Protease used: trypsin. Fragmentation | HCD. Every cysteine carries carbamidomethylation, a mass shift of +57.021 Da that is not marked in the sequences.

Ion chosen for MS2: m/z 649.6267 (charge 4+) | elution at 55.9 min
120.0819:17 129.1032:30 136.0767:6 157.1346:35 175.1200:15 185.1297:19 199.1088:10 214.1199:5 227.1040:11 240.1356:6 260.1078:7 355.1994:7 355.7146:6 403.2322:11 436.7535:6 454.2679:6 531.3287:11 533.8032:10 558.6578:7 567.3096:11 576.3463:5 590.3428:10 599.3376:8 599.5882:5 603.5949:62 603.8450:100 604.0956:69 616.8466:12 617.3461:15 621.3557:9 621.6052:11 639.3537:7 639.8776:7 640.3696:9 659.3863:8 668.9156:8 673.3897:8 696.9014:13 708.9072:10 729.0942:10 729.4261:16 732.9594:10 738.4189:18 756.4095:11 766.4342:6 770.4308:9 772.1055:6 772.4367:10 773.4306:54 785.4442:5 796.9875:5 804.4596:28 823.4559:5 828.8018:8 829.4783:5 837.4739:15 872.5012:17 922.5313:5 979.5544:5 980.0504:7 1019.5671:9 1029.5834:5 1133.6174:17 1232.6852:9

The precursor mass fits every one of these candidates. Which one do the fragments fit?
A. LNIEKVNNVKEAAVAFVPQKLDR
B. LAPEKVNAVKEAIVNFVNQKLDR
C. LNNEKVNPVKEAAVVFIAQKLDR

B

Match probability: 99%
Fragment assignments: y21^4 iso1 603.8450; y21^4 iso2 604.0956; y21^4 603.5949; y6 773.4306; a2 157.1346; y21^3 804.4596; b2 185.1297; y7 872.5012; imm. F 120.0819; y9 1133.6174; y19^3 iso1 729.4261; y1 175.1200; y14^2 837.4739; b12-17^2 617.3461; y10^2 616.8466; y4 531.3287; y6-17 756.4095; y9^2 567.3096; y3 403.2322; internal PE 227.1040; y20^3 iso1 772.4367; y19^3 729.0942; b11^2 590.3428; y12^2 708.9072; internal PE-28 199.1088; y8 1019.5671; y10 1232.6852; b6-17 621.3557; y5 659.3863; y11^2 673.3897; y14^3 558.6578; y17^2 iso1 980.0504; internal PEKVNA 639.3537; internal PEK 355.1994; internal PEKV 454.2679; y20^3 772.1055; y7^2 436.7535; y17^2 979.5544; internal VN 214.1199; b9 922.5313